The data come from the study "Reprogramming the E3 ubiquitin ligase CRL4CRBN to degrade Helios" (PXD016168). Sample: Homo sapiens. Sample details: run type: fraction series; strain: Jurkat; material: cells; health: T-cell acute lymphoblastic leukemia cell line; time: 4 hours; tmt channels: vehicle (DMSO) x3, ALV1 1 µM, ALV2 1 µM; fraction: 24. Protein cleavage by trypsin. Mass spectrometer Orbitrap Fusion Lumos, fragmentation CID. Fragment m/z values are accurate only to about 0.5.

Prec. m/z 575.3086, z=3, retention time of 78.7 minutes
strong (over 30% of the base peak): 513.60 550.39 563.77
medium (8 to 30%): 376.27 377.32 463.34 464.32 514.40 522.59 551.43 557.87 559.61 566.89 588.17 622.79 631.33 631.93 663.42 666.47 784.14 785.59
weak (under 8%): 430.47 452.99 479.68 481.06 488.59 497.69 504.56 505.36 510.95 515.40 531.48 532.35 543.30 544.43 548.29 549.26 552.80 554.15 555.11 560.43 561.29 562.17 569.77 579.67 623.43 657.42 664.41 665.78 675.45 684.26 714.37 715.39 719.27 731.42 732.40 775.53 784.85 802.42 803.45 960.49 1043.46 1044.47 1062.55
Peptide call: QDLM(ox)NIAGTTLSSK(tmt)
Match confidence: 0.99
PTMs: oxidation on M4 and a TMT 6/10/11-plex tag on K14 | Elemental formula: C69[13C]4H127N18[15N]O26S | Intensity explained: 28% | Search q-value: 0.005 | Protein's organism: Homo sapiens | Observed mass: 1722.904 Da | Residues the ladder does not order: Q1-I6, G8-T9
Assigned peaks: 376.27 [y1], 377.32 [y1 13C], 463.34 [y2], 464.32 [y2 13C], 550.39 [y3], 588.17 [b11^2+], 622.79 [b12-H2O^2+ or b12-NH3^2+], 631.33 [b12^2+], 663.42 [y4], 664.41 [y4 13C], 714.37 [b6-NH3], 731.42 [b6], 802.42 [b7], 960.49 [b9], 1043.46 [b10-H2O]